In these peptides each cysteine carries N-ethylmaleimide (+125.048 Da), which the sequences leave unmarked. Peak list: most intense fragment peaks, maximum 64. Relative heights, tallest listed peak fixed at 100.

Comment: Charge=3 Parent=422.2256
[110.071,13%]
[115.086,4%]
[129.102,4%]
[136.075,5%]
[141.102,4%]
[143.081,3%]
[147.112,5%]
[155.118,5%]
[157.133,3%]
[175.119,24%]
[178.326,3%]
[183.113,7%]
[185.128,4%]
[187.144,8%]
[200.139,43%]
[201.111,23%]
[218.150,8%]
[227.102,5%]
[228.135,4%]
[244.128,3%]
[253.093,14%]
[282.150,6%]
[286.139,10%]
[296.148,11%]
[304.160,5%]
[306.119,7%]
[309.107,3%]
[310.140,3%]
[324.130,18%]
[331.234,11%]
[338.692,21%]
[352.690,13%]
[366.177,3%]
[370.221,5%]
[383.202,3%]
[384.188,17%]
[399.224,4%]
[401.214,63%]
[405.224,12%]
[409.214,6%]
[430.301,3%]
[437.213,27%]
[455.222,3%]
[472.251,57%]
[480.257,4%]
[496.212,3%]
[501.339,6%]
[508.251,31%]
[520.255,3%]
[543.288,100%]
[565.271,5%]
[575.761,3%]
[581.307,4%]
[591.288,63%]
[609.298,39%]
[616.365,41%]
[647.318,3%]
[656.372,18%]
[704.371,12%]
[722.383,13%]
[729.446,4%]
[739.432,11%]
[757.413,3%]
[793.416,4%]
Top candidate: HDALATLAAPER
Certainty: 99%
Modified residues: none
Calculated mass: 1263.6571 Da
Cleavages seen: 10 of 11
Observed mass: 1263.655 Da
Order taken from the database: H1-D2
Explained peaks: 175.119 y1, 304.160 y2, 401.214 y3, 201.111 y3^2+, 472.251 y4, 543.288 y5, 656.372 y6, 757.413 y7, 253.093 b2, 324.130 b3, 437.213 b4, 508.251 b5, 609.298 b6, 722.383 b7, 793.416 b8, 383.202 y3-H2O, 384.188 y3-NH3, 455.222 y4-NH3, 306.119 b3-H2O, 591.288 b6-H2O, 296.148 b6-H2O^2+, 704.371 b7-H2O, 352.690 b7-H2O^2+, 480.257 a5, 581.307 a6, 115.086 AA-CO internal, 143.081 AA internal, 157.133 AL-CO internal, 185.128 AL internal, 227.102 PE internal, 110.071 imm. H

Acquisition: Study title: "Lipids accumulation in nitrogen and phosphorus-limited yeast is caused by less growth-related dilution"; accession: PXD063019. Species in the dataset: Yarrowia lipolytica and Rhodotorula toruloides. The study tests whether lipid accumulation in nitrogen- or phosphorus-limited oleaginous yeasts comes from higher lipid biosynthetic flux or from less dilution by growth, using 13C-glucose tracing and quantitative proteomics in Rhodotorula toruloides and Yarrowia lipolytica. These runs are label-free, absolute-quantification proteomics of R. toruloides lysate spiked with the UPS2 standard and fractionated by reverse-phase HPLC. Sample conditions: strain: IFO0880; material: cells; method: label-free data-dependent acquisition, Orbitrap Fusion Lumos. Protease for the digest: trypsin. Precursors were fragmented using HCD.